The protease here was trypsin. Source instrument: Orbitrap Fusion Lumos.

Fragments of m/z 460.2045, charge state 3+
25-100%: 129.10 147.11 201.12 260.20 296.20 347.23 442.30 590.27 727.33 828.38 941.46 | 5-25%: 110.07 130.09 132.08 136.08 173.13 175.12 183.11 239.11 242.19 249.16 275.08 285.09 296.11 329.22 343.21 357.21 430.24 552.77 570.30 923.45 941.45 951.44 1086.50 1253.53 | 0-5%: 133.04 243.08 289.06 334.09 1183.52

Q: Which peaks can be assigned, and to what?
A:
| m/z | ion |
|---|---|
| 727.33 | y6 |
| 828.38 | y7 |
| 590.27 | y5 |
| 941.46 | y8 |
| 343.21 | y3 |
| 430.24 | y4 |
| 110.07 | H immonium |
| 136.08 | Y immonium |
| 175.12 | y1 |
| 552.77 | y9²⁺ |
| 923.45 | y8-H2O |
| 275.08 | b2 |
| 133.04 | C(cam) immonium |

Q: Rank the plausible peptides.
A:
1. NC[Carbamidomethyl]YLTHC[Carbamidomethyl]SPAR	99%

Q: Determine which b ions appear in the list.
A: b2.

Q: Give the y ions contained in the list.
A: y1, y3, y4, y5, y6, y7, y8 and y9.

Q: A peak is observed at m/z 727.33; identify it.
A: The ion y6 gives the peak at m/z 727.33; it corresponds to the last 6 residues (HCSPAR), charge 1+.